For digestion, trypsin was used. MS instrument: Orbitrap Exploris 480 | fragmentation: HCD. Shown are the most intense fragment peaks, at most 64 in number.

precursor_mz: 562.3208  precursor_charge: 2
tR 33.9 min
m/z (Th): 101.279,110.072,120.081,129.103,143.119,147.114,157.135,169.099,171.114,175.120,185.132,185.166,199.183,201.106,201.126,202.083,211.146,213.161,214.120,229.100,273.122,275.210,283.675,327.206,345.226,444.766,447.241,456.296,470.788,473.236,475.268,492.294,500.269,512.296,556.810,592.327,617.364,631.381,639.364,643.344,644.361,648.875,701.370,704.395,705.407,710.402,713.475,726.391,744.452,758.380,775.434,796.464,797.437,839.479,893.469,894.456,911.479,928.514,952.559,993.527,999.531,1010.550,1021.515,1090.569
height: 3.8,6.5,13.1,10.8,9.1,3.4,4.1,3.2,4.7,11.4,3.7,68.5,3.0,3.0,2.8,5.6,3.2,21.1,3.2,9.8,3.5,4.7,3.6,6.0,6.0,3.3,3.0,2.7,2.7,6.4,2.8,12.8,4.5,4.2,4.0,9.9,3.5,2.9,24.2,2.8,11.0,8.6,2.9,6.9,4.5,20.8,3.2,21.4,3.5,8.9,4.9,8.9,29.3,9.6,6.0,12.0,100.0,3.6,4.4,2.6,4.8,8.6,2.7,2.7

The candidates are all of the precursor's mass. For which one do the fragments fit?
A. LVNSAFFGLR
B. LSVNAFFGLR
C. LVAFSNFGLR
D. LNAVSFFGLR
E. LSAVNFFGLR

The peptide is LVNSAFFGLR (A).

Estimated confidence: firm
Interpreted peaks: 120.081: Imm-F, 143.119: int GL-CO, 171.114: int GL, 175.120: y1+, 185.166: a2+, 202.083: int NS, 213.161: b2+, 214.120: int VN, 273.122: int NSA, 327.206: b3+, 345.226: y3+, 447.241: y8-H2O++, 475.268: y4-NH3+, 492.294: y4+, 639.364: y5+, 710.402: y6+, 797.437: y7+, 893.469: y8-H2O+, 894.456: y8-NH3+, 911.479: y8+, 993.527: y9-NH3+, 1010.550: y9+
Probable second peptide in the scan: LRGQGVDILIALSHAGLSGDKK (4+), giving 147.114: y1+, 275.210: y2+, 512.296: b5+, 704.395: y7+, 726.391: b7+, 775.434: y8+, 839.479: b8+, 952.559: b9+, 999.531: y10+